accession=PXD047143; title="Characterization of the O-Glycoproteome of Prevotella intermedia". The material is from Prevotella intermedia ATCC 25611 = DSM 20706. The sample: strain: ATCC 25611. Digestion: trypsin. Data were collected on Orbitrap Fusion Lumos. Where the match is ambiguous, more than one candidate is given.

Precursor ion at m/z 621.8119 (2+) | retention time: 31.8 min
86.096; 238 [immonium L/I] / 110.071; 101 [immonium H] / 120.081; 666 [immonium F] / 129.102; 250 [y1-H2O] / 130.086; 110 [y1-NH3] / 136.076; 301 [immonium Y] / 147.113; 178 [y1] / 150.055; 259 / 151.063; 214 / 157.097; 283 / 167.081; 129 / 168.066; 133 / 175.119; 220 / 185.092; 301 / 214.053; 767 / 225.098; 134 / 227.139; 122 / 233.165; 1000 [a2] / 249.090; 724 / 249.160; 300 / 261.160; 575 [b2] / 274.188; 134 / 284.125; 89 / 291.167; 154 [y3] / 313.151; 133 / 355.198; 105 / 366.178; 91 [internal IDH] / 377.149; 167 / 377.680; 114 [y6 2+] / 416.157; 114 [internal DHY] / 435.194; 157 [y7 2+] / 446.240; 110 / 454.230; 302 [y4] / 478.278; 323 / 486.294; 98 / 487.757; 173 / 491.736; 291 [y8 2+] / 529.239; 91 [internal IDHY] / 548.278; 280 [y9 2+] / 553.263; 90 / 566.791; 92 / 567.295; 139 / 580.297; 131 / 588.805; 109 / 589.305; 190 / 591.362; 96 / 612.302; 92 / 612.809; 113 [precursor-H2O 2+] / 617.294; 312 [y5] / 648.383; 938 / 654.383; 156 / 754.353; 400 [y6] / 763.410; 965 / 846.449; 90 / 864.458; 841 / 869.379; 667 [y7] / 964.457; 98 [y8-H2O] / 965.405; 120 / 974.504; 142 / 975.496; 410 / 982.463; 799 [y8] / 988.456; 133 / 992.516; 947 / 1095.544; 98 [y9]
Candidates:
1. FLIDHYYGSK, probability 0.99
Order not shown by the fragments: G8-S9